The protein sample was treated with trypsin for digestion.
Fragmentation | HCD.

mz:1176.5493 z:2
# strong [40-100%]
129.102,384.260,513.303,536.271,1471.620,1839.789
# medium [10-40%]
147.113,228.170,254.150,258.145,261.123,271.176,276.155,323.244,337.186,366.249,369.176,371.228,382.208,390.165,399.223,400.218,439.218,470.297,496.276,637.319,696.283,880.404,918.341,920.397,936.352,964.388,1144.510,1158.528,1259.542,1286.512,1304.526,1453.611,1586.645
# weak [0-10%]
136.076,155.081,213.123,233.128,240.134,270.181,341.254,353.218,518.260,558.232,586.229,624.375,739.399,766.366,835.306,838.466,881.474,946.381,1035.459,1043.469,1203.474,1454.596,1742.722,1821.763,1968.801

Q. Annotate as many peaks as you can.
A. y1 147.113, y2 276.155, y3 439.218, y4 536.271, y5 637.319, y6 766.366, y7 880.404, y8 1043.469, y9 1144.510, y10 1259.542, y12 1471.620, y13 1586.645, y15 1742.722, y16 1839.789, y16^2+ 920.397, b2 271.176, b3 384.260, b4 513.303, b8 881.474, y1-18 129.102, y2-18 258.145, y4-18 518.260, y12-18 1453.611, y12-17 1454.596, y16-18 1821.763, b2-17 254.150, b3-18 366.249, b4-17 496.276, PG internal 155.081, PY-28 internal 233.128, PY internal 261.123, KIE-18 internal 353.218, PGVD internal 369.176, KIE internal 371.228, PYE internal 390.165, immonium Y 136.076

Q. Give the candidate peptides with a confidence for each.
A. [Carbamyl]-VKIEPGVDPDDTYNETPYEK
Confidence in the match: almost certain, 99%

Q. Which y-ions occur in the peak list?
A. y1, y2, y3, y4, y5, y6, y7, y8, y9, y10, y12, y13, y15 and y16.

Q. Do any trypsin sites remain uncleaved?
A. 1: after K2.

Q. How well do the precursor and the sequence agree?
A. The calculated m/z equals 1176.5475; accordingly, the error equals +1.5 ppm.